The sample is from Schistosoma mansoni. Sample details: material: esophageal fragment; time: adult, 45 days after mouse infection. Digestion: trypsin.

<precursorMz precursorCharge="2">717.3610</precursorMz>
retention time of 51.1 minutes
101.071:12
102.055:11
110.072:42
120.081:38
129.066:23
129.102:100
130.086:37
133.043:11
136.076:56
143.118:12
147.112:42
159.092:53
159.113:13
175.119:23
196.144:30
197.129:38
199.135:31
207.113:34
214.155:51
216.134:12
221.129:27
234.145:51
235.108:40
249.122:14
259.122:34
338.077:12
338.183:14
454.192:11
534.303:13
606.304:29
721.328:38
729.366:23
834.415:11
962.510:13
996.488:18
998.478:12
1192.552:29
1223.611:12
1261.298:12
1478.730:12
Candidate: QIDDKIDWWSK [fairly confident, 90%]
Modified residues: none
Calculated mass: 1432.6987 Da
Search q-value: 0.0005
Precursor neutral mass: 1432.707 Da
Assignments:
101.07	a1
129.10	y1-H2O
130.09	y1-NH3
147.11	y1
159.09	imm W
214.16	a2
216.13	y2-H2O
234.15	y2
454.19	b4-H2O
606.30	y4
721.33	y5
834.42	y6
962.51	y7
996.49	b8-H2O
1192.55	y9